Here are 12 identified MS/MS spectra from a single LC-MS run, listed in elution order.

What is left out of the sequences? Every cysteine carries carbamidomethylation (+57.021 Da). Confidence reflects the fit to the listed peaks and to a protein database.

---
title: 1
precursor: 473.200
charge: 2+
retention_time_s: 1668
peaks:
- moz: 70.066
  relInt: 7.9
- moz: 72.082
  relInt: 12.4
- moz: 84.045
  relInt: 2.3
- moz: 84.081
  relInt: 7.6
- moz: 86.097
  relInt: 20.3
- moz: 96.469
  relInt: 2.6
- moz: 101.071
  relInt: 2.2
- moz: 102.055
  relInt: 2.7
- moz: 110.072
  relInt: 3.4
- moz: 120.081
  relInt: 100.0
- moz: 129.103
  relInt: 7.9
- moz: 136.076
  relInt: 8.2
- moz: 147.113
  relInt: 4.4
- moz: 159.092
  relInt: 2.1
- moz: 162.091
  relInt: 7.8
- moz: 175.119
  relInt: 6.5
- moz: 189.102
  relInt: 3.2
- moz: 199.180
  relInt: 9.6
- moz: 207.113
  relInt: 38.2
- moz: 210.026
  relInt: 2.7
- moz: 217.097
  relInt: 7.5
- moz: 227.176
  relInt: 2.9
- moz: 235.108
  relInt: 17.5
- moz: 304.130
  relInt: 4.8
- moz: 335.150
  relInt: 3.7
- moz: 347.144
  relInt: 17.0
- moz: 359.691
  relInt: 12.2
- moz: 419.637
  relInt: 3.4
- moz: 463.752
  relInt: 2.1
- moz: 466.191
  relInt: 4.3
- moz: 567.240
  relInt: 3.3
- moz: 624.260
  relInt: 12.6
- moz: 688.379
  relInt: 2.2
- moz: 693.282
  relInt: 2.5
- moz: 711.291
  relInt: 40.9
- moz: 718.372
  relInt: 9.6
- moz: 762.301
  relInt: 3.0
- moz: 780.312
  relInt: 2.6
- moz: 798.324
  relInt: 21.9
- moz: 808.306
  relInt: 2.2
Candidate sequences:
  FSSGTMCR [0.99]
Backbone bonds with an ion: 7 of 7
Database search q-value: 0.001
Ion assignments:
175.119: y1+ +R
335.150: y2+ +C
466.191: y3+ +M
567.240: y4+ +T
624.260: y5+ +G
711.291: y6+ +S
798.324: y7+ +S
235.108: b2+ +FS
693.282: y6-H2O+
347.144: y6-H2O++
780.312: y7-H2O+
217.097: b2-H2O+
304.130: b3-H2O+
207.113: a2+
120.081: immonium F

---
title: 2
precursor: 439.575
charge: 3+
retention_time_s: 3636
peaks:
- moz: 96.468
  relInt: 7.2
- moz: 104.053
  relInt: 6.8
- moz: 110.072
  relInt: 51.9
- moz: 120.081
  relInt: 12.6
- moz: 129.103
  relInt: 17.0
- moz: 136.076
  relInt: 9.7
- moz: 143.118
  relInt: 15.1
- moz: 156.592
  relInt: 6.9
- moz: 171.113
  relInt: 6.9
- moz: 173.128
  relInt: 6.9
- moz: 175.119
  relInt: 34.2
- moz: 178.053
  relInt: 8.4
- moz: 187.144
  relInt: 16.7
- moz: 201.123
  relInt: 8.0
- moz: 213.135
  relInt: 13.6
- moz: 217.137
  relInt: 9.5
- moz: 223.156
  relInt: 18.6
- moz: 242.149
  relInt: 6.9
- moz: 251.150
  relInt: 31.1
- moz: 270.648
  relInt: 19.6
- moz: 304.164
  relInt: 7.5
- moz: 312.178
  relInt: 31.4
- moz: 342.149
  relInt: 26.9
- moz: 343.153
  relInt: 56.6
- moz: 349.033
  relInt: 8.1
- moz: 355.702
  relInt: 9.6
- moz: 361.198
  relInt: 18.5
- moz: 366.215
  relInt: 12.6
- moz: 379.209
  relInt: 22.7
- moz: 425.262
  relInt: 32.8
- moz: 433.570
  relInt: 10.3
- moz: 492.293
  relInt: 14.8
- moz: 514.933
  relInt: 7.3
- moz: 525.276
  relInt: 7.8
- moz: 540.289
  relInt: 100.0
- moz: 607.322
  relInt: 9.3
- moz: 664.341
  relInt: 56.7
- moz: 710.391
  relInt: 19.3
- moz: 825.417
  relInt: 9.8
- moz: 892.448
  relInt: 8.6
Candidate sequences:
  HLQLDGIDLHR [0.99]
Backbone bonds with an ion: 9 of 10
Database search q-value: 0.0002
Ion assignments:
175.119: y1+ +R
312.178: y2+ +H
156.592: y2++
425.262: y3+ +L
213.135: y3++
540.289: y4+ +D
270.648: y4++
710.391: y6+ +GI
355.702: y6++
825.417: y7+ +D
251.150: b2+ +HL
379.209: b3+ +Q
492.293: b4+ +L
607.322: b5+ +D
304.164: b5++
664.341: b6+ +G
892.448: b8+ +ID
525.276: y9-NH3++
361.198: b3-H2O+
223.156: a2+
433.570: p-H2O+++
143.118: internal GI-CO
171.113: internal GI
242.149: internal LQ
110.072: immonium H

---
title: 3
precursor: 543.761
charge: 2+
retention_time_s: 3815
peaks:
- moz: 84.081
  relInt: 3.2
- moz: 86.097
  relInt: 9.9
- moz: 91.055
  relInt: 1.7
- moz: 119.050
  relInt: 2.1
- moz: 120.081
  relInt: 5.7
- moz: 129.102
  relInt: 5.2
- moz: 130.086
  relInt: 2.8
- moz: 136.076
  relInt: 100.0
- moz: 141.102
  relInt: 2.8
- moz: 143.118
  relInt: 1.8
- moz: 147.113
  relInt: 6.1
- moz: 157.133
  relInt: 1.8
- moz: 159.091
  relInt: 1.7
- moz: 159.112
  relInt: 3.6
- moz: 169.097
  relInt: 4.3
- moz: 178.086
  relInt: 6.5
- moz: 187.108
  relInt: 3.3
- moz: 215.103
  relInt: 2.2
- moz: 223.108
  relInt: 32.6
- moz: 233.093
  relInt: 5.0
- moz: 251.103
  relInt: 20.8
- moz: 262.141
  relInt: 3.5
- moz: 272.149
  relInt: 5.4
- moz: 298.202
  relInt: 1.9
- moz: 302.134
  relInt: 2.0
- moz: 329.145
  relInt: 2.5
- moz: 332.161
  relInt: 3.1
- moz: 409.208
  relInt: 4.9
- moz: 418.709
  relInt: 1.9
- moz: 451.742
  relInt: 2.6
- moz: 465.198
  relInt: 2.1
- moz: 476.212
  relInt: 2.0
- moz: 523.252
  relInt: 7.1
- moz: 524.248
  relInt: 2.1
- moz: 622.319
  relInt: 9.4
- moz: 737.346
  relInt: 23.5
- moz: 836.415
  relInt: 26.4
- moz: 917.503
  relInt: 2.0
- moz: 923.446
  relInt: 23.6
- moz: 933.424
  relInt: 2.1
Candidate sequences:
  YSVDVNFDK [0.99]
Backbone bonds with an ion: 8 of 8
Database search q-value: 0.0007
Ion assignments:
147.113: y1+ +K
262.141: y2+ +D
409.208: y3+ +F
523.252: y4+ +N
622.319: y5+ +V
737.346: y6+ +D
836.415: y7+ +V
418.709: y7++
923.446: y8+ +S
251.103: b2+ +YS
465.198: b4+ +VD
129.102: y1-H2O+
130.086: y1-NH3+
233.093: b2-H2O+
332.161: b3-H2O+
223.108: a2+
159.112: internal SV-CO
169.097: internal SV-H2O
187.108: internal SV
215.103: internal VD
302.134: internal SVD
329.145: internal DVN
476.212: internal DVNF
84.081: immonium K-NH3
120.081: immonium F
136.076: immonium Y

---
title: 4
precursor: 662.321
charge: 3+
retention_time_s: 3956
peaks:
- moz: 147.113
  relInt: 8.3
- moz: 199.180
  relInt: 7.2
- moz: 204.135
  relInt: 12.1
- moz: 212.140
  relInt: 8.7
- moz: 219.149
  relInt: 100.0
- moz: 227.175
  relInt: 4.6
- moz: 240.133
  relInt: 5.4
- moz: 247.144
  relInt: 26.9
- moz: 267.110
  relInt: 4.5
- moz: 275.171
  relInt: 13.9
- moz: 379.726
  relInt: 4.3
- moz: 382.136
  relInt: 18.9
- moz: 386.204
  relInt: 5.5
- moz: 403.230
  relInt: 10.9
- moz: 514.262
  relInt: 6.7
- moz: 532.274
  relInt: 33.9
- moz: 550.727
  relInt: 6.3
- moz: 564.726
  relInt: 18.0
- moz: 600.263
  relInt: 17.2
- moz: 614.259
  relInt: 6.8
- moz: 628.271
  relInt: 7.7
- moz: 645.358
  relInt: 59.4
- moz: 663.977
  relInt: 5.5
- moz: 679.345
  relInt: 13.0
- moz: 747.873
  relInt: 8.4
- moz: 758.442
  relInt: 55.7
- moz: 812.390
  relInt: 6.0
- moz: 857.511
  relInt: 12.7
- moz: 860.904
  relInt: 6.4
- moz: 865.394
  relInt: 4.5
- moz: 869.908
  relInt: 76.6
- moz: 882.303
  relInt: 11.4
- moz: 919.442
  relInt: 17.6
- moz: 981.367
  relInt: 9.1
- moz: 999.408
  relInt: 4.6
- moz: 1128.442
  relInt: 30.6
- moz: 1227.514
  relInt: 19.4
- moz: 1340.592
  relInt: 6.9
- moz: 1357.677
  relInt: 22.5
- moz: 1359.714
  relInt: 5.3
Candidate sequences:
  FVDEHPGGCEVLLEQAGK [0.99]
Backbone bonds with an ion: 14 of 17
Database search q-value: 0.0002
Ion assignments:
147.113: y1+ +K
204.135: y2+ +G
275.171: y3+ +A
403.230: y4+ +Q
532.274: y5+ +E
645.358: y6+ +L
758.442: y7+ +L
379.726: y7++
857.511: y8+ +V
1357.677: y13+
679.345: y13++
747.873: y14++ +H
812.390: y15++ +E
869.908: y16++ +D
919.442: y17++ +V
247.144: b2+ +FV
628.271: b5+ +DEH
999.408: b9+
1128.442: b10+ +E
564.726: b10++
1227.514: b11+ +V
614.259: b11++
1340.592: b12+ +L
386.204: y4-NH3+
514.262: y5-H2O+
860.904: y16-H2O++
219.149: a2+
199.180: internal LL-CO
227.175: internal LL
267.110: internal EH
382.136: internal DEH

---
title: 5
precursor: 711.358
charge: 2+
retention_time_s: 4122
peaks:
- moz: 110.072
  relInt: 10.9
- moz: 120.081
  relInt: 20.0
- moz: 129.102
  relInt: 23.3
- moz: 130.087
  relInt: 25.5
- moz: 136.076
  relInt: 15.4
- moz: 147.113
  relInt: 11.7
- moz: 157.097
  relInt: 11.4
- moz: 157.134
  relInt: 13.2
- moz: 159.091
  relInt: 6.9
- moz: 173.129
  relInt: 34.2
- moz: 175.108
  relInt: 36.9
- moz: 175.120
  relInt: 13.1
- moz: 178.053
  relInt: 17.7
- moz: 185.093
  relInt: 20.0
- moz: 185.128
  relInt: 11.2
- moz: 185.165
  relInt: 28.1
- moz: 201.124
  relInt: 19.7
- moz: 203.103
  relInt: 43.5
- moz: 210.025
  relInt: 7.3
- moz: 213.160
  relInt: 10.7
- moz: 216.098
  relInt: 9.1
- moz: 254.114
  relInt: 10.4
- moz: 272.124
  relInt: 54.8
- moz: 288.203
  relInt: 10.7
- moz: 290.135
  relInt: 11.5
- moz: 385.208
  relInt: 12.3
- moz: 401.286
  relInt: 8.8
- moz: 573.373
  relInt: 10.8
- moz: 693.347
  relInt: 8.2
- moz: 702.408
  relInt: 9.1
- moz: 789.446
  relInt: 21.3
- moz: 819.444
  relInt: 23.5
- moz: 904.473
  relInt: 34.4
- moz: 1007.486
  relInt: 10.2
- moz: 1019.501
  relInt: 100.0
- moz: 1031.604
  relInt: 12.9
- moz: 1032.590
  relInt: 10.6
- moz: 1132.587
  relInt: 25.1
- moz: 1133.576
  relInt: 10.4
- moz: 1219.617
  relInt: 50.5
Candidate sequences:
  TTSIDDSETALLR [0.99]
Backbone bonds with an ion: 10 of 12
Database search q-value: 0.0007
Ion assignments:
175.120: y1+ +R
288.203: y2+ +L
401.286: y3+ +L
573.373: y5+ +TA
702.408: y6+ +E
789.446: y7+ +S
904.473: y8+ +D
1019.501: y9+ +D
1132.587: y10+ +I
1219.617: y11+ +S
203.103: b2+ +TT
290.135: b3+ +S
185.093: b2-H2O+
272.124: b3-H2O+
385.208: b4-H2O+
175.108: a2+
157.134: internal AL-CO
173.129: internal SI-CO
185.128: internal AL
201.124: internal SI

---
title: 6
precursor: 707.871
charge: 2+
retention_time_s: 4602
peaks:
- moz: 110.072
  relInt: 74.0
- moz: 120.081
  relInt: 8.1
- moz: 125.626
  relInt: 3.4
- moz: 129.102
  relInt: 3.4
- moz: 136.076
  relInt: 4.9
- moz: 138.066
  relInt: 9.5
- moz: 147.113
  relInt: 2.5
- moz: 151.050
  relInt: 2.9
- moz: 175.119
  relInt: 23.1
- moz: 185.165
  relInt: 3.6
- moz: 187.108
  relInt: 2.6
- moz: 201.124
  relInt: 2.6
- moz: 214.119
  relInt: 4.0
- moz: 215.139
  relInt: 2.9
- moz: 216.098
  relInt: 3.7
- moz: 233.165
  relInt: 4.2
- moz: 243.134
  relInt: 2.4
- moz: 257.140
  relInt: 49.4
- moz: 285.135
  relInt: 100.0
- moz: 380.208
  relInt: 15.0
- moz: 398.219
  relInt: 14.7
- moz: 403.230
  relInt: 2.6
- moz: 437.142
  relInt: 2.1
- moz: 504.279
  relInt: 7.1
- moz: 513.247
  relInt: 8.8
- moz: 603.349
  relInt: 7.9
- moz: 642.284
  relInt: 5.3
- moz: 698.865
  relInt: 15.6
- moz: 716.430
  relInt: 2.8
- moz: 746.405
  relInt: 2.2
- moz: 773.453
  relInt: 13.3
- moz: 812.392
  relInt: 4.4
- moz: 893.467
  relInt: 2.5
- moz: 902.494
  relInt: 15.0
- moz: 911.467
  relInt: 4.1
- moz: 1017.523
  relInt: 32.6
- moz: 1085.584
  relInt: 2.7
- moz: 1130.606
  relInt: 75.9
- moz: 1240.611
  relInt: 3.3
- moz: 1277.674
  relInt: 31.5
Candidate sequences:
  HFIDEGIVTLDR [0.99]
Backbone bonds with an ion: 10 of 11
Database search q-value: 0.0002
Ion assignments:
175.119: y1+ +R
403.230: y3+ +LD
504.279: y4+ +T
603.349: y5+ +V
716.430: y6+ +I
773.453: y7+ +G
902.494: y8+ +E
1017.523: y9+ +D
1130.606: y10+ +I
1277.674: y11+ +F
285.135: b2+ +HF
398.219: b3+ +I
513.247: b4+ +D
642.284: b5+ +E
812.392: b7+ +GI
911.467: b8+ +V
1240.611: b11+ +TLD
380.208: b3-H2O+
257.140: a2+
698.865: p-H2O++
201.124: internal VT
215.139: internal TL
110.072: immonium H
120.081: immonium F

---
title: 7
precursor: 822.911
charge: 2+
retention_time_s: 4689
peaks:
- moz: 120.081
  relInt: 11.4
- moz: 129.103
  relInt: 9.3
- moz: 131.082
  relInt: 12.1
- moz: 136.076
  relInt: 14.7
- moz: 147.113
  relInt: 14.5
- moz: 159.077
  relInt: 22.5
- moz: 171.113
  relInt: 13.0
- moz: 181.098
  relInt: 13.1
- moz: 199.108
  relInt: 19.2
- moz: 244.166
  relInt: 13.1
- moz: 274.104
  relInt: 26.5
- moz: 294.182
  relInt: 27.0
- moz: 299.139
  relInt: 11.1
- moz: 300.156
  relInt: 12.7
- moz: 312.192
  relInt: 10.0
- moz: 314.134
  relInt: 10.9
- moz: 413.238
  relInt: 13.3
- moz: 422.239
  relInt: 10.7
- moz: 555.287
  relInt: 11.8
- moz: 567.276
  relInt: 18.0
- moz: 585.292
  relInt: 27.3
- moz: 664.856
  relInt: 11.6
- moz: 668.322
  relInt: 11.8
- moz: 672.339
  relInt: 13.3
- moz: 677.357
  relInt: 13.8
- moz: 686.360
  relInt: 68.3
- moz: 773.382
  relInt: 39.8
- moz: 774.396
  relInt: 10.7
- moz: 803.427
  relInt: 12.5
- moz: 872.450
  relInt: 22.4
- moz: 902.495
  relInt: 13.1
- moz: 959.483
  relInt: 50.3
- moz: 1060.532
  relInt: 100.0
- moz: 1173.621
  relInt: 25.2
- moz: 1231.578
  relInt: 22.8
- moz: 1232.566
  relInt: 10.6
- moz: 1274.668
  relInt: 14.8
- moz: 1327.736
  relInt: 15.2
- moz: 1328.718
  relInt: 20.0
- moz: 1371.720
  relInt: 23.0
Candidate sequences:
  SADPTLTSVTSYQFK [0.99]
Backbone bonds with an ion: 13 of 14
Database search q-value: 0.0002
Ion assignments:
147.113: y1+ +K
294.182: y2+ +F
422.239: y3+ +Q
672.339: y5+ +SY
959.483: y8+ +SVT
1173.621: y10+ +LT
1274.668: y11+ +T
1371.720: y12+ +P
686.360: y12++
159.077: b2+ +SA
274.104: b3+ +D
585.292: b6+ +PTL
773.382: b8+ +TS
872.450: b9+ +V
1060.532: b11+ +TS
129.103: y1-H2O+
677.357: y12-H2O++
567.276: b6-H2O+
668.322: b7-H2O+
131.082: a2+
171.113: internal PT-CO
181.098: internal PT-H2O
199.108: internal PT
312.192: internal PTL
314.134: internal DPT
413.238: internal PTLT
120.081: immonium F
136.076: immonium Y

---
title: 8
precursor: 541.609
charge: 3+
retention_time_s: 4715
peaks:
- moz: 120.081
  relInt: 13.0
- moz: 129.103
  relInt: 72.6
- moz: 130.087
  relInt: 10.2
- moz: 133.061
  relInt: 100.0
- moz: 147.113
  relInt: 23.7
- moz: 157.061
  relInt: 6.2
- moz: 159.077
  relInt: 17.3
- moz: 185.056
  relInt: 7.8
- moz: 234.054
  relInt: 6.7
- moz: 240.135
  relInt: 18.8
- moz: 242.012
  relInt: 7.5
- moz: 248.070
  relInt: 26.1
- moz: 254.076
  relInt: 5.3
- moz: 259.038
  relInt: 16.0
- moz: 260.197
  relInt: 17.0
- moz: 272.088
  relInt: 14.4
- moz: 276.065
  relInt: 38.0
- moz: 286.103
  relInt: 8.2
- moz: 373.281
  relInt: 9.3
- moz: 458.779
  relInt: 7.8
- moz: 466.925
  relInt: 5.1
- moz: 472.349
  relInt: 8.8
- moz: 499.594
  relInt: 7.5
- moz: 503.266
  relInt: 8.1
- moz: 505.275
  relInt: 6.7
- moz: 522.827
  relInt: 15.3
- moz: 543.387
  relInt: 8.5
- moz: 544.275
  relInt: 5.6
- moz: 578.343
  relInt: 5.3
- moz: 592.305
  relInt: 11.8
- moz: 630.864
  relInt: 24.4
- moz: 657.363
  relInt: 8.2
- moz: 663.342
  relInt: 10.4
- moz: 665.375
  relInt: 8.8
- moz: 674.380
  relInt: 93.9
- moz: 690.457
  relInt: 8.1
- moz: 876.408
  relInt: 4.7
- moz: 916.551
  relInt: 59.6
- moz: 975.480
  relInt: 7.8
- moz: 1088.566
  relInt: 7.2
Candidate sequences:
  DCSSEKPEFAVLLK [0.99]
Backbone bonds with an ion: 11 of 13
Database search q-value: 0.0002
Ion assignments:
147.113: y1+ +K
260.197: y2+ +L
373.281: y3+ +L
472.349: y4+ +V
543.387: y5+ +A
690.457: y6+ +F
916.551: y8+ +PE
458.779: y8++
522.827: y9++ +K
630.864: y11++ +SE
674.380: y12++ +S
503.266: y13+++ +C
276.065: b2+ +DC
129.103: y1-H2O+
130.087: y1-NH3+
578.343: y10-H2O++
665.375: y12-H2O++
248.070: a2+
544.275: internal PEFAV
657.363: internal PEFAVL
120.081: immonium F

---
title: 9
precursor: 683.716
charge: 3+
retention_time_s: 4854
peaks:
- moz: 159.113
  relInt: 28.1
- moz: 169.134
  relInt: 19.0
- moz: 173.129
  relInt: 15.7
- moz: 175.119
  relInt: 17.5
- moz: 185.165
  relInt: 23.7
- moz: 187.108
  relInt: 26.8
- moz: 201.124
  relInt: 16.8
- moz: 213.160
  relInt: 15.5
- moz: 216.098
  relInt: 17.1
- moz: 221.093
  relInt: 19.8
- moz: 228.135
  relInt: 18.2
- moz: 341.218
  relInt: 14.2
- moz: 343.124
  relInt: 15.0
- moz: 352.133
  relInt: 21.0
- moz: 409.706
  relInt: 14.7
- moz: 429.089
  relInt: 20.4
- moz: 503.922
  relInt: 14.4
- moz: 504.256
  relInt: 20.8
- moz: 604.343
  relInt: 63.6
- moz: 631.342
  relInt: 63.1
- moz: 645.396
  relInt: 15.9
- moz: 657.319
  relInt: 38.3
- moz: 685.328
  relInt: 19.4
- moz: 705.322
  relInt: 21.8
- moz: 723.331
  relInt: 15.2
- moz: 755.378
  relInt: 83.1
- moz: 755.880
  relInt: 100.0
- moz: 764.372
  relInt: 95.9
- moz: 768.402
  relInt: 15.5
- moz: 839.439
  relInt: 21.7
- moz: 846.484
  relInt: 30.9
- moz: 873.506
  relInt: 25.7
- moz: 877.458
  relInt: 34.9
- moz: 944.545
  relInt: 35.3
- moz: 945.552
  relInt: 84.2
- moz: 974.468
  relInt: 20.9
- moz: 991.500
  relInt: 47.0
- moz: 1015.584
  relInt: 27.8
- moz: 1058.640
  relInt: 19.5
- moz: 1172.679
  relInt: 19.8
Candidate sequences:
  VLQPHLSAVINLCSQTIR [0.99]
Backbone bonds with an ion: 9 of 17
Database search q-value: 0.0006
Ion assignments:
175.119: y1+ +R
604.343: y5+
764.372: y6+ +C
877.458: y7+ +L
991.500: y8+ +N
213.160: b2+ +VL
341.218: b3+ +Q
846.484: b8+
945.552: b9+ +V
1058.640: b10+ +I
1172.679: b11+ +N
974.468: y8-NH3+
185.165: a2+

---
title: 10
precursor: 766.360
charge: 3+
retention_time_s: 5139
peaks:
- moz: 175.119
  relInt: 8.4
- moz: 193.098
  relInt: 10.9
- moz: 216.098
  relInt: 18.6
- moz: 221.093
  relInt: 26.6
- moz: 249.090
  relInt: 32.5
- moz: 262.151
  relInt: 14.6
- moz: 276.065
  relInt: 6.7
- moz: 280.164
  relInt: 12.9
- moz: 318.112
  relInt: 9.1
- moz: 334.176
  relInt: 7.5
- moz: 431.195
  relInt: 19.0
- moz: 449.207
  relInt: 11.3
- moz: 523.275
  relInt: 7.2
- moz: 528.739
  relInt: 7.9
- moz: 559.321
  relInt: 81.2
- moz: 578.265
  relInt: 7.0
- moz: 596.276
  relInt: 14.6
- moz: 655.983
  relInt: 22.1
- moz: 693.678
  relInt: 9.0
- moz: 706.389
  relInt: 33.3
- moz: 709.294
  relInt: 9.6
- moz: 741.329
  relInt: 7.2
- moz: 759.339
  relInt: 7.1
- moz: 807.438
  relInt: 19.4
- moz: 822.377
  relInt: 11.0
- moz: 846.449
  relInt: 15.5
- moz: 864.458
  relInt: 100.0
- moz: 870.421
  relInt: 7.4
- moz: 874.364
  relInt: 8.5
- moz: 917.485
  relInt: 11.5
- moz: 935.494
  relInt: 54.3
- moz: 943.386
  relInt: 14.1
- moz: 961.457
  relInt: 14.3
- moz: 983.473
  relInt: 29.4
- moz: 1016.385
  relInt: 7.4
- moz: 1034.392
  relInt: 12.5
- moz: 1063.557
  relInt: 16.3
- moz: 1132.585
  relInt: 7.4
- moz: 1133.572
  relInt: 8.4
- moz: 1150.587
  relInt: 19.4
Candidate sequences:
  M[+15.9949]TSIFYDCLSQAGTFPTVSR [0.99]
Backbone bonds with an ion: 15 of 19
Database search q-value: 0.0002
Ion assignments:
175.119: y1+ +R
262.151: y2+ +S
559.321: y5+ +PTV
280.164: y5++
706.389: y6+ +F
807.438: y7+ +T
864.458: y8+ +G
935.494: y9+ +A
1063.557: y10+ +Q
1150.587: y11+ +S
249.090: b2+ +M[+15.9949]T
449.207: b4+ +SI
596.276: b5+ +F
759.339: b6+ +Y
874.364: b7+ +D
1034.392: b8+ +C
846.449: y8-H2O+
917.485: y9-H2O+
523.275: y10-H2O++
1132.585: y11-H2O+
318.112: b3-H2O+
431.195: b4-H2O+
578.265: b5-H2O+
741.329: b6-H2O+
1016.385: b8-H2O+
221.093: a2+
216.098: internal SQ
276.065: internal DC

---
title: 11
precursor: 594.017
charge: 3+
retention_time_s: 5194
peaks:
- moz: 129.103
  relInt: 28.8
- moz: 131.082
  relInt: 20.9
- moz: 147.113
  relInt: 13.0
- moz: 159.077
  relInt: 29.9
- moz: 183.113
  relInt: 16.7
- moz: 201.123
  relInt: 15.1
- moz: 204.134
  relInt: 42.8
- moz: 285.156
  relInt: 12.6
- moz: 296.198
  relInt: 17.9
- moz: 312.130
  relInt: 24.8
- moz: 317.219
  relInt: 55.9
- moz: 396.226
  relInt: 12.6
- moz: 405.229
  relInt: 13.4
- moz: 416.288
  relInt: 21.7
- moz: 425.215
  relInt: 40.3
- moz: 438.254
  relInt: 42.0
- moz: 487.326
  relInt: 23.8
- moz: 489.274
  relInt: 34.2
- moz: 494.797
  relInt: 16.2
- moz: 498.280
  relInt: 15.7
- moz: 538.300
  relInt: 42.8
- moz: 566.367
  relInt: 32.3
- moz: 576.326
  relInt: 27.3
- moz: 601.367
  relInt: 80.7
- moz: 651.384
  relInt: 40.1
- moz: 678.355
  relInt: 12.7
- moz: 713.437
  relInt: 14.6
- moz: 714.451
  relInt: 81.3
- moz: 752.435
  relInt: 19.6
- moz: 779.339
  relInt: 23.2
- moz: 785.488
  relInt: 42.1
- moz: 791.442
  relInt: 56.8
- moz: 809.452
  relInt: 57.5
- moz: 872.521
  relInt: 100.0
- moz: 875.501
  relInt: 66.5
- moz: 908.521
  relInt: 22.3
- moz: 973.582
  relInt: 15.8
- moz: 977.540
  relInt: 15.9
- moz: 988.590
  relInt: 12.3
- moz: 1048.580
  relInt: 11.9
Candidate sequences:
  SSHIILTGVSALNAVLGK [0.99]
Backbone bonds with an ion: 15 of 17
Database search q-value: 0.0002
Ion assignments:
147.113: y1+ +K
204.134: y2+ +G
317.219: y3+ +L
416.288: y4+ +V
487.326: y5+ +A
601.367: y6+ +N
714.451: y7+ +L
785.488: y8+ +A
872.521: y9+ +S
312.130: b3+ +SSH
425.215: b4+ +I
538.300: b5+ +I
651.384: b6+ +L
752.435: b7+ +T
809.452: b8+ +G
405.229: b8++
908.521: b9+ +V
498.280: b10++ +S
129.103: y1-H2O+
791.442: b8-H2O+
396.226: b8-H2O++
977.540: b10-H2O+
489.274: b10-H2O++
1048.580: b11-H2O+
131.082: internal TG-CO
159.077: internal TG
285.156: internal NAV

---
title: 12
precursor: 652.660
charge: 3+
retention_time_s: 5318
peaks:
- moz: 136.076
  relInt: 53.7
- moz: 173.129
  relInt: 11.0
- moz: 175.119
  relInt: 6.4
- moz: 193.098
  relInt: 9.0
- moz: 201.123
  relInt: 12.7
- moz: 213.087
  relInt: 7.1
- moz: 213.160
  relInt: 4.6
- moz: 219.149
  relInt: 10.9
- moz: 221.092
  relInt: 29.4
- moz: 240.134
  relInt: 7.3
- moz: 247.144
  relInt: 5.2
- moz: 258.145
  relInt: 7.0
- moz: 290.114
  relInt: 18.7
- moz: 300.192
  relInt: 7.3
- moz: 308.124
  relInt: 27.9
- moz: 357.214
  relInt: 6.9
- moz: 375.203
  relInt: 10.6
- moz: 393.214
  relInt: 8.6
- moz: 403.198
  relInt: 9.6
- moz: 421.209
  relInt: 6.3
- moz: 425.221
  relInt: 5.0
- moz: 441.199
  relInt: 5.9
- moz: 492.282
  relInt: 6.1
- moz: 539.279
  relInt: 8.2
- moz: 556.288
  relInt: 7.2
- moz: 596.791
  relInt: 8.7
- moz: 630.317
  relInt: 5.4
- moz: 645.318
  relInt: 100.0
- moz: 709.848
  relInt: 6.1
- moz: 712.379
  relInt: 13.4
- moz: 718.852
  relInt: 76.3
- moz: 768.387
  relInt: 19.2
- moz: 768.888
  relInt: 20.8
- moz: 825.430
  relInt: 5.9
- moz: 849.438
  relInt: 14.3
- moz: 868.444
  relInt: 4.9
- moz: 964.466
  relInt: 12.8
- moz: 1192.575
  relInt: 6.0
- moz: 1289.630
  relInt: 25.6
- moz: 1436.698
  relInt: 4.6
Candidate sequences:
  YGSLVFPDIDHGVSFFR [0.99]
Backbone bonds with an ion: 12 of 16
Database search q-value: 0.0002
Ion assignments:
175.119: y1+ +R
556.288: y4+ +SFF
712.379: y6+ +GV
849.438: y7+ +H
425.221: y7++
964.466: y8+ +D
539.279: y9++ +I
1192.575: y10+ +D
596.791: y10++
1289.630: y11+ +P
645.318: y11++
1436.698: y12+ +F
718.852: y12++
768.387: y13++ +V
868.444: y15++ +SL
221.092: b2+ +YG
308.124: b3+ +S
421.209: b4+ +L
709.848: y12-H2O++
290.114: b3-H2O+
403.198: b4-H2O+
193.098: a2+
393.214: a4+
173.129: internal SL-CO
201.123: internal SL
213.087: internal PD
213.160: internal LV
219.149: internal VF-CO
240.134: internal GSL-H2O
247.144: internal VF
258.145: internal GSL
300.192: internal SLV
357.214: internal GSLV
441.199: internal PDID
136.076: immonium Y
768.888: y13++ 13C

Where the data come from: Species listed for the study: Caenorhabditis briggsae and Pristionchus pacificus. Proteolysis: trypsin. The instrument in this experiment was Q Exactive Plus; ions were fragmented by HCD.